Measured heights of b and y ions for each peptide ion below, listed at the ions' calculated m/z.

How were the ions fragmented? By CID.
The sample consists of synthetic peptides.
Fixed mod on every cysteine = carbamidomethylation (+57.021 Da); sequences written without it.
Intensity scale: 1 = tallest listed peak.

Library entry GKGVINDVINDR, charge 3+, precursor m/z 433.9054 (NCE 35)
1) 186.124 | 0.050 "b2"
2) 259.140 | 0.110 "y4++"
3) 285.174 | 0.020 "b6++"
4) 290.146 | 0.020 "y2"
5) 308.674 | 0.050 "y5++"
6) 342.214 | 0.070 "b4"
7) 366.188 | 0.010 "y6++"
8) 392.222 | 0.700 "b8++"
9) 404.189 | 0.320 "y3"
10) 423.209 | 0.030 "y7++"
11) 448.764 | 0.060 "b9++"
12) 455.298 | 0.040 "b5"
13) 479.751 | 0.030 "y8++"
14) 517.273 | 1.000 "y4"
15) 569.341 | 0.020 "b6"
16) 616.341 | 0.030 "y5"
17) 684.367 | 0.140 "b7"
18) 731.368 | 0.010 "y6"
19) 783.436 | 0.100 "b8"

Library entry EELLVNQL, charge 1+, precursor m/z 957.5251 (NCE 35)
1) 372.177 | 0.080 "b3"
2) 374.203 | 0.250 "y3"
3) 473.272 | 0.220 "y4"
4) 485.261 | 0.160 "b4"
5) 584.329 | 0.530 "b5"
6) 586.356 | 0.240 "y5"
7) 698.372 | 0.360 "b6"
8) 699.440 | 0.360 "y6"
9) 826.430 | 1.000 "b7"
10) 828.483 | 0.060 "y7"

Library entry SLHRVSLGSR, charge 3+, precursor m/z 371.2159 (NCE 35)
1) 175.119 | 0.010 "y1"
2) 201.123 | 0.070 "b2"
3) 247.645 | 0.020 "b4++"
4) 297.180 | 0.070 "b5++"
5) 319.172 | 0.130 "y3"
6) 338.182 | 0.030 "b3"
7) 340.696 | 0.070 "b6++"
8) 387.733 | 0.160 "y7++"
9) 397.238 | 0.030 "b7++"
10) 425.748 | 0.010 "b8++"
11) 432.257 | 0.050 "y4"
12) 456.262 | 1.000 "y8++"
13) 494.283 | 0.010 "b4"
14) 512.804 | 0.020 "y9++"
15) 519.289 | 0.060 "y5"
16) 618.357 | 0.010 "y6"

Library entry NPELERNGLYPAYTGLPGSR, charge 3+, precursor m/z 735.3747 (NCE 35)
1) 319.172 | 0.010 "y3"
2) 341.146 | 0.020 "b3"
3) 416.225 | 0.430 "y4"
4) 425.725 | 0.020 "y8++"
5) 454.230 | 0.020 "b4"
6) 455.723 | 0.050 "b8++"
7) 509.769 | 1.000 "y10++"
8) 512.265 | 0.180 "b9++"
9) 529.309 | 0.110 "y5"
10) 583.272 | 0.040 "b5"
11) 586.331 | 0.480 "y6"
12) 591.301 | 0.470 "y11++"
13) 593.796 | 0.440 "b10++"
14) 642.323 | 0.150 "b11++"
15) 647.843 | 0.030 "y12++"
16) 676.354 | 0.030 "y13++"
17) 677.841 | 0.300 "b12++"
18) 687.378 | 0.360 "y7"
19) 739.373 | 0.020 "b6"
20) 759.373 | 0.280 "b13++"
21) 809.897 | 0.400 "b14++"
22) 811.426 | 0.170 "y15++"
23) 838.407 | 0.120 "b15++"
24) 850.442 | 0.260 "y8"
25) 853.416 | 0.030 "b7"
26) 875.947 | 0.040 "y16++"
27) 894.949 | 0.540 "b16++"
28) 910.438 | 0.050 "b8"
29) 921.479 | 0.110 "y9"
30) 932.489 | 0.090 "y17++"
31) 943.476 | 0.020 "b17++"
32) 971.987 | 0.030 "b18++"
33) 997.010 | 0.020 "y18++"
34) 1015.503 | 0.020 "b19++"
35) 1018.532 | 0.680 "y10"
36) 1023.522 | 0.380 "b9"
37) 1181.595 | 0.060 "y11"
38) 1186.585 | 0.650 "b10"
39) 1354.675 | 0.020 "b12"

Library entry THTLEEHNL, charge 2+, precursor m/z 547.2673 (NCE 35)
1) 239.114 | 0.577 "b2"
2) 246.145 | 0.077 "y2"
3) 340.162 | 0.115 "b3"
4) 383.204 | 0.077 "y3"
5) 424.698 | 0.115 "b7++"
6) 453.246 | 0.077 "b4"
7) 481.720 | 1.000 "b8++"
8) 496.743 | 0.154 "y8++"
9) 512.246 | 0.154 "y4"
10) 582.288 | 0.115 "b5"
11) 641.289 | 0.115 "y5"
12) 711.331 | 0.077 "b6"
13) 754.373 | 0.231 "y6"
14) 848.390 | 0.154 "b7"
15) 855.421 | 0.846 "y7"

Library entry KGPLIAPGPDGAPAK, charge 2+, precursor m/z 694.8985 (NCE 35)
1) 218.150 | 0.020 "y2"
2) 315.203 | 0.290 "y3"
3) 339.221 | 0.030 "b7++"
4) 367.732 | 0.020 "b8++"
5) 386.240 | 0.010 "y4"
6) 396.261 | 0.050 "b4"
7) 405.211 | 0.010 "y9++"
8) 443.261 | 0.430 "y5"
9) 502.282 | 0.020 "b11++"
10) 509.345 | 0.240 "b5"
11) 537.801 | 0.030 "b12++"
12) 553.814 | 0.020 "y12++"
13) 558.288 | 0.010 "y6"
14) 580.382 | 0.360 "b6"
15) 586.327 | 0.030 "b13++"
16) 602.340 | 0.110 "y13++"
17) 621.846 | 0.040 "b14++"
18) 630.851 | 0.070 "y14++"
19) 655.341 | 0.030 "y7"
20) 677.434 | 0.130 "b7"
21) 712.362 | 0.080 "y8"
22) 734.456 | 0.040 "b8"
23) 809.415 | 1.000 "y9"
24) 880.452 | 0.740 "y10"
25) 946.536 | 0.520 "b10"
26) 993.536 | 0.190 "y11"
27) 1003.557 | 0.030 "b11"
28) 1074.594 | 0.540 "b12"
29) 1106.620 | 0.030 "y12"
30) 1203.673 | 0.040 "y13"
31) 1242.684 | 0.070 "b14"
32) 1260.695 | 0.140 "y14"

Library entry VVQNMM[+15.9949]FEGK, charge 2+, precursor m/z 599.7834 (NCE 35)
1) 199.144 | 0.080 "b2"
2) 204.134 | 0.090 "y2"
3) 327.203 | 0.110 "b3"
4) 333.177 | 0.050 "y3"
5) 441.246 | 0.050 "b4"
6) 480.245 | 0.160 "y4"
7) 500.715 | 1.000 "y8++"
8) 550.249 | 0.140 "y9++"
9) 572.286 | 0.130 "b5"
10) 627.281 | 0.190 "y5"
11) 719.321 | 0.060 "b6"
12) 758.321 | 0.120 "y6"
13) 866.390 | 0.030 "b7"
14) 872.364 | 0.410 "y7"
15) 995.432 | 0.140 "b8"
16) 1000.423 | 0.480 "y8"
17) 1052.454 | 0.030 "b9"
18) 1099.491 | 0.010 "y9"

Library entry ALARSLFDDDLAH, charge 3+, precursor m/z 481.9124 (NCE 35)
1) 156.077 | 0.010 "y1"
2) 185.128 | 0.100 "b2"
3) 227.114 | 0.020 "y2"
4) 285.630 | 0.010 "y5++"
5) 306.695 | 0.080 "b6++"
6) 340.198 | 0.050 "y3"
7) 343.143 | 0.100 "y6++"
8) 380.229 | 0.110 "b7++"
9) 412.267 | 0.040 "b4"
10) 416.677 | 0.180 "y7++"
11) 437.743 | 0.210 "b8++"
12) 455.225 | 0.090 "y4"
13) 473.219 | 0.060 "y8++"
14) 495.256 | 0.040 "b9++"
15) 499.299 | 0.060 "b5"
16) 516.735 | 0.030 "y9++"
17) 552.770 | 0.040 "b10++"
18) 570.252 | 0.170 "y5"
19) 594.786 | 0.060 "y10++"
20) 609.312 | 0.020 "b11++"
21) 612.383 | 0.180 "b6"
22) 630.304 | 1.000 "y11++"
23) 685.279 | 0.320 "y6"
24) 686.846 | 0.140 "y12++"
25) 759.451 | 0.120 "b7"
26) 832.347 | 0.100 "y7"

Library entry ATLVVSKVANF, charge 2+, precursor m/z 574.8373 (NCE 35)
1) 166.086 | 0.020 "y1"
2) 173.092 | 0.030 "b2"
3) 280.129 | 0.370 "y2"
4) 286.176 | 0.130 "b3"
5) 333.184 | 0.020 "y6++"
6) 351.166 | 0.130 "y3"
7) 382.719 | 0.030 "y7++"
8) 385.245 | 0.530 "b4"
9) 399.758 | 0.020 "b8++"
10) 432.253 | 0.030 "y8++"
11) 435.276 | 0.060 "b9++"
12) 450.235 | 0.230 "y4"
13) 484.313 | 0.530 "b5"
14) 488.795 | 0.170 "y9++"
15) 492.298 | 0.560 "b10++"
16) 539.319 | 0.080 "y10++"
17) 665.362 | 0.750 "y6"
18) 699.440 | 0.250 "b7"
19) 764.430 | 0.970 "y7"
20) 798.508 | 0.340 "b8"
21) 863.499 | 0.350 "y8"
22) 869.545 | 1.000 "b9"
23) 976.583 | 0.120 "y9"
24) 983.588 | 0.310 "b10"

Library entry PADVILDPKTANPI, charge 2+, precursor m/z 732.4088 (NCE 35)
1) 229.155 | 0.230 "y2"
2) 284.124 | 0.250 "b3"
3) 343.198 | 0.040 "y3"
4) 383.193 | 0.300 "b4"
5) 496.277 | 0.400 "b5"
6) 515.282 | 0.010 "y5"
7) 609.361 | 0.510 "b6"
8) 618.335 | 0.090 "b12++"
9) 643.377 | 0.040 "y6"
10) 666.862 | 0.250 "b13++"
11) 683.882 | 0.040 "y13++"
12) 724.388 | 0.480 "b7"
13) 740.430 | 1.000 "y7"
14) 855.457 | 0.510 "y8"
15) 949.535 | 0.030 "b9"
16) 968.541 | 0.650 "y9"
17) 1050.583 | 0.020 "b10"
18) 1081.625 | 0.350 "y10"
19) 1121.620 | 0.120 "b11"
20) 1180.694 | 0.040 "y11"
21) 1235.663 | 0.930 "b12"
22) 1295.721 | 0.050 "y12"

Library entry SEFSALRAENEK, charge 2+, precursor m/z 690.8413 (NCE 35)
1) 217.082 | 0.080 "b2"
2) 276.155 | 0.030 "y2"
3) 364.150 | 0.030 "b3"
4) 373.693 | 0.020 "y6++"
5) 390.198 | 0.160 "y3"
6) 451.182 | 0.020 "b4"
7) 465.754 | 0.040 "y8++"
8) 496.246 | 0.010 "b9++"
9) 509.270 | 0.130 "y9++"
10) 519.241 | 0.050 "y4"
11) 522.219 | 0.020 "b5"
12) 582.804 | 1.000 "y10++"
13) 590.278 | 0.160 "y5"
14) 617.789 | 0.050 "b11++"
15) 635.304 | 0.020 "b6"
16) 647.325 | 0.040 "y11++"
17) 746.379 | 0.160 "y6"
18) 791.405 | 0.160 "b7"
19) 859.463 | 0.170 "y7"
20) 862.442 | 0.070 "b8"
21) 930.500 | 0.130 "y8"
22) 991.484 | 0.420 "b9"
23) 1017.532 | 0.190 "y9"
24) 1105.527 | 0.160 "b10"
25) 1164.601 | 0.120 "y10"
26) 1234.570 | 0.360 "b11"

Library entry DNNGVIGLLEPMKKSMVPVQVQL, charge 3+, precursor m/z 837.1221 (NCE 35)
1) 260.160 | 0.030 "y2"
2) 359.229 | 0.030 "y3"
3) 401.142 | 0.030 "b4"
4) 487.287 | 0.020 "y4"
5) 500.210 | 0.090 "b5"
6) 613.294 | 0.070 "b6"
7) 683.409 | 0.310 "y6"
8) 742.920 | 0.080 "y13++"
9) 755.408 | 0.040 "b14++"
10) 782.477 | 0.050 "y7"
11) 783.400 | 0.050 "b8"
12) 798.924 | 0.060 "b15++"
13) 807.441 | 0.110 "y14++"
14) 863.983 | 0.120 "y15++"
15) 896.484 | 0.080 "b9"
16) 913.979 | 0.720 "b17++"
17) 920.525 | 0.070 "y16++"
18) 949.036 | 0.540 "y17++"
19) 962.505 | 0.010 "b18++"
20) 1005.578 | 1.000 "y18++"
21) 1012.039 | 0.120 "b19++"
22) 1025.526 | 0.060 "b10"
23) 1055.112 | 0.110 "y19++"
24) 1076.069 | 0.400 "b20++"
25) 1083.623 | 0.230 "y20++"
26) 1125.603 | 0.640 "b21++"
27) 1128.645 | 0.010 "y10"
28) 1140.645 | 0.190 "y21++"
29) 1189.632 | 0.140 "b22++"

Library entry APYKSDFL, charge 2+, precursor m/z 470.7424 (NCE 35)
1) 169.097 | 0.060 "b2"
2) 279.170 | 0.050 "y2"
3) 332.160 | 0.030 "b3"
4) 386.697 | 0.070 "y6++"
5) 405.195 | 0.140 "b7++"
6) 435.224 | 1.000 "y7++"
7) 460.255 | 0.020 "b4"
8) 609.324 | 0.060 "y5"
9) 662.314 | 0.060 "b6"
10) 772.388 | 0.300 "y6"
11) 809.383 | 0.280 "b7"
12) 869.440 | 0.030 "y7"

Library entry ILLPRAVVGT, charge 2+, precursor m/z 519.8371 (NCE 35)
1) 177.087 | 0.050 "y2"
2) 227.175 | 0.470 "b2"
3) 276.155 | 0.040 "y3"
4) 340.259 | 0.280 "b3"
5) 350.211 | 0.010 "y7++"
6) 375.224 | 0.030 "y4"
7) 382.263 | 0.010 "b7++"
8) 406.753 | 0.310 "y8++"
9) 431.797 | 0.060 "b8++"
10) 446.261 | 0.070 "y5"
11) 460.308 | 0.130 "b9++"
12) 463.295 | 0.030 "y9++"
13) 593.413 | 0.010 "b5"
14) 664.450 | 0.010 "b6"
15) 699.415 | 1.000 "y7"
16) 763.519 | 0.200 "b7"
17) 812.499 | 0.590 "y8"
18) 862.587 | 0.280 "b8"
19) 919.609 | 0.090 "b9"
20) 925.583 | 0.020 "y9"